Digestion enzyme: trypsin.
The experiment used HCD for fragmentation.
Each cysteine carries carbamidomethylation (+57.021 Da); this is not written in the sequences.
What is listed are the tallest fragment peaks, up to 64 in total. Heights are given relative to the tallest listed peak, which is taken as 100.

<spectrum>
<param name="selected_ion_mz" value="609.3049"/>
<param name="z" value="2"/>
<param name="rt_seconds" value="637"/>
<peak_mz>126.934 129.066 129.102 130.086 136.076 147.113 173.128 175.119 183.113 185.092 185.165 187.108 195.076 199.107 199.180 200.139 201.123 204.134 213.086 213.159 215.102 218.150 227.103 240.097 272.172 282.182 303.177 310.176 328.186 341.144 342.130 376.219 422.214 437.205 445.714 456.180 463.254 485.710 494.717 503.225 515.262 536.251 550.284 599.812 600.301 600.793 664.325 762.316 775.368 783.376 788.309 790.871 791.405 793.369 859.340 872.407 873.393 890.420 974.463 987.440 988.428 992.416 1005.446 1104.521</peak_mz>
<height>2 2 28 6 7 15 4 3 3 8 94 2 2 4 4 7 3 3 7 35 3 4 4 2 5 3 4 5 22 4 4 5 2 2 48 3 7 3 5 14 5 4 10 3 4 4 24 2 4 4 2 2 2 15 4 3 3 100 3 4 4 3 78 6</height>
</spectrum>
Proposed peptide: LVDPENSSSAAK
Est. probability: 0.99
PTMs: none; Chemical formula: C50H84N14O21; Calculated monoisotopic mass: 1216.5935 Da; Intensity explained: 87%; Cleavages seen: 10 of 11; Protein: Aminopeptidase (Npepps, A0A2B4S8M8); Protein positions: 286-297; Protein's organism: Stylophora pistillata; Measured neutral mass: 1216.595 Da; Cleavage: one end was not made by the enzyme
Ion assignments:
147.113  y1+
218.150  y2+
376.219  y4+
463.254  y5+
550.284  y6+
664.325  y7+
793.369  y8+
890.420  y9+
445.714  y9++
1005.446  y10+
503.225  y10++
1104.521  y11+
213.159  b2+
328.186  b3+
129.102  y1-H2O+
130.086  y1-NH3+
200.139  y2-H2O+
201.123  y2-NH3+
872.407  y9-H2O+
873.393  y9-NH3+
437.205  y9-NH3++
987.440  y10-H2O+
988.428  y10-NH3+
494.717  y10-NH3++
310.176  b3-H2O+
185.165  a2+
600.301  parent-H2O++
600.793  parent-NH3++
185.092  internal DP-CO
187.108  internal VD-CO
199.107  internal PE-CO
213.086  internal DP
215.102  internal VD
227.103  internal PE
341.144  internal PEN
342.130  internal DPE